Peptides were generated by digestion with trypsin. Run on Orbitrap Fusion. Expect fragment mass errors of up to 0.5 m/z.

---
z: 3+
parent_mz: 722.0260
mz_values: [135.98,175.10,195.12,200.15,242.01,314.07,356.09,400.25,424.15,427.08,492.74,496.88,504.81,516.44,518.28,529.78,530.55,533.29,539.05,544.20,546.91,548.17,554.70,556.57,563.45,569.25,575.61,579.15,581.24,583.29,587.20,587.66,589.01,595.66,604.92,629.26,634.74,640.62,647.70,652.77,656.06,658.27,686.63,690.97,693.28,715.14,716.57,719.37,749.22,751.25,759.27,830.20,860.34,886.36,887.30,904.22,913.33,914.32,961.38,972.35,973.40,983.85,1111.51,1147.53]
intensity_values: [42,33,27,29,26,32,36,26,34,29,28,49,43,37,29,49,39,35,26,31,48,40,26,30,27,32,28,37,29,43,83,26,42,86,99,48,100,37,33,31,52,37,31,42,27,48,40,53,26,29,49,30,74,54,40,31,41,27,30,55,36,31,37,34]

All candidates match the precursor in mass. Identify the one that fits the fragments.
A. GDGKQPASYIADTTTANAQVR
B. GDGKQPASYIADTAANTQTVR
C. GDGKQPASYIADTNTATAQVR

A = GDGKQPASYIADTTTANAQVR.

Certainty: 99%
Identified fragments: 175.10 (y1) | 587.20 (y5) | 658.27 (y6) | 759.27 (y7) | 860.34 (y8) | 961.38 (y9) | 539.05 (y10²⁺) | 1147.53 (y11) | 583.29 (b6) | 652.77 (b13²⁺) | 569.25 (y5-H2O) | 904.22 (b9 or y17²⁺) | 135.98 (imm. Y)